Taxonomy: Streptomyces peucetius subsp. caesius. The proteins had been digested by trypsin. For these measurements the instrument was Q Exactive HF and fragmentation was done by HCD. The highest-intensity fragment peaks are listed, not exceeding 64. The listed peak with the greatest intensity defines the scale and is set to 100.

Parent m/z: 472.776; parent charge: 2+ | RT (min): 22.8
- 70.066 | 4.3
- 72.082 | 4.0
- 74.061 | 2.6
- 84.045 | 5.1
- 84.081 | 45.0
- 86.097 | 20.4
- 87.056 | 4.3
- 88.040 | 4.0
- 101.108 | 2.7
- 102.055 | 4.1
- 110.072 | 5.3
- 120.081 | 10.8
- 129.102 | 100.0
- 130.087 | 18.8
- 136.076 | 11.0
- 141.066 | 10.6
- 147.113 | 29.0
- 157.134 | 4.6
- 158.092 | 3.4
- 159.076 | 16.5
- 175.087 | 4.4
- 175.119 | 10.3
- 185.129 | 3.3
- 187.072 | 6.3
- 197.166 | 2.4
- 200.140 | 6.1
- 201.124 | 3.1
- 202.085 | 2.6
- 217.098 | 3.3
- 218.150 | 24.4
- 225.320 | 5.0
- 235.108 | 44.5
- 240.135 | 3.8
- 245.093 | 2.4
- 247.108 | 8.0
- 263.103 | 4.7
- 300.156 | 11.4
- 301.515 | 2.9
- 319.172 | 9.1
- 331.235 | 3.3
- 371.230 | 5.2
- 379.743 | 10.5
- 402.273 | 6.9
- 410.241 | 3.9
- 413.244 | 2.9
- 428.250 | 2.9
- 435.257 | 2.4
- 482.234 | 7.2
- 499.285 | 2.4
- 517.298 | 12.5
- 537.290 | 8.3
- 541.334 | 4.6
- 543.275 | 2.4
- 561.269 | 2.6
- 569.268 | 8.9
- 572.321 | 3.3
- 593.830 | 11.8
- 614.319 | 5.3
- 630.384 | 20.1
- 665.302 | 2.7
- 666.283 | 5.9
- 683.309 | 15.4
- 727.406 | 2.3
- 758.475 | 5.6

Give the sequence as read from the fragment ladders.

The neutral mass of the precursor (m/z 472.776, 2+) is 943.537 Da.

The y-ion series, read from the C-terminus, with a start of 19.018 (water plus a proton):
y1 147.113: +128.095 = K
y2 218.150: +71.037 = A
y3 331.235: +113.085 = L/I
y4 402.273: +71.038 = A
y5 517.298: +115.025 = D
y6 630.384: +113.086 = L/I
y7 758.475: +128.091 = K
Subtract the last y ion from the whole peptide (MH+): 186.07 = tentatively W, or A + D, or E + G, order unknown

b ladder, starting at 1.007 for a proton, read from the N-terminus:
b ion 187.072: +186.065 = tentatively W, or A + D, or E + G, order unknown
b ion 428.250: +241.178 = tentatively K + L/I, order unknown
b ion 543.275: +115.025 = D
b ion 614.319: +71.044 = A
b ion 727.406: +113.087 = L/I
Remaining mass between the last b ion and MH+ - H2O: 199.13 = tentatively A + K, order unknown

These singly charged ions give only part of the sequence: <gap 186.065>KLDALAK. I and L are not distinguished.

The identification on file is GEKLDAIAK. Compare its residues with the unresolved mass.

The gap of 186.065 is GE, calculated 186.064.
Peptide mass: 943.534 Da (calculated).

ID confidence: secure, 99%
What each peak is: 147.113 (y1 +K); 218.150 (y2 +A); 331.235 (y3 +I); 402.273 (y4 +A); 517.298 (y5 +D); 630.384 (y6 +L); 758.475 (y7 +K); 379.743 (y7²⁺); 187.072 (b2 +GE); 428.250 (b4 +KL); 543.275 (b5 +D); 614.319 (b6 +A); 727.406 (b7 +I); 129.102 (y1-H2O); 130.087 (y1-NH3); 200.140 (y2-H2O); 201.124 (y2-NH3); 499.285 (y5-H2O); 371.230 (y7-NH3²⁺); 435.257 (y8-H2O²⁺); 410.241 (b4-H2O); 159.076 (a2); 300.156 (LDA internal); 84.045 (imm(E-H2O)); 84.081 (imm(K-NH3)); 86.097 (imm(L/I)); 88.040 (imm(D)); 101.108 (imm(K)); 102.055 (imm(E))